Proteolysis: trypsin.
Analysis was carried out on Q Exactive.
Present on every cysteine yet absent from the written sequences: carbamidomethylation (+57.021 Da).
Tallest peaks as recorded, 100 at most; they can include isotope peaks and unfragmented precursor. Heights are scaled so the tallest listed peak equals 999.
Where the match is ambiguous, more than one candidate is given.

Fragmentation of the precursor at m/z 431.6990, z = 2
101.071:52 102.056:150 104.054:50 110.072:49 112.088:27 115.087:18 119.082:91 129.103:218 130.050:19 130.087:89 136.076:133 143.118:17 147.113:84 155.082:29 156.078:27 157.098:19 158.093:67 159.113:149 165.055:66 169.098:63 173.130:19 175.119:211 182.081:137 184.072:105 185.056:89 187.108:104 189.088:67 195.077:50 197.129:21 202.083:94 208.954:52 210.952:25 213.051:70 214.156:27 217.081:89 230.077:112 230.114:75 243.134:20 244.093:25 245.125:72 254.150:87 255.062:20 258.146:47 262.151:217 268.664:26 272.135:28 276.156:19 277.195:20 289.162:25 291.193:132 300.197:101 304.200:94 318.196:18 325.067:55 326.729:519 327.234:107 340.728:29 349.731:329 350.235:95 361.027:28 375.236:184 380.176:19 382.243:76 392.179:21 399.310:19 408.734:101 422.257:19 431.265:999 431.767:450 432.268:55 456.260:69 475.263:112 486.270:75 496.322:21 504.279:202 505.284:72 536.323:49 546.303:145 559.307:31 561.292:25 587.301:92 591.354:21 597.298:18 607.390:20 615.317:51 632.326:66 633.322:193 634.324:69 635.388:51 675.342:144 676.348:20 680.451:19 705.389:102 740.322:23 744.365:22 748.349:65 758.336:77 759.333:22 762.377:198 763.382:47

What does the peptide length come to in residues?
Number of residues: 7.

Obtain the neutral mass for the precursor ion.
M = (m/z − 1.00728) × 2 = 861.383 Da.

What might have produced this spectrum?
NDEELSR (prob. 0.99)

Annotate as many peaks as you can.
175.119 y1+, 262.151 y2+, 375.236 y3+, 504.279 y4+, 633.322 y5+, 748.349 y6+, 230.077 b2+, 158.093 y1-NH3+, 245.125 y2-NH3+, 486.270 y4-H2O+, 615.317 y5-H2O+, 213.051 b2-NH3+, 202.083 a2+, 102.056 E immonium, 112.088 R-NH3 immonium, 505.284 y4+ 13C, 634.324 y5+ 13C

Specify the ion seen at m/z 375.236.
The signal at m/z 375.236 is annotated y3+: the last 3 residues (LSR), charge 1+.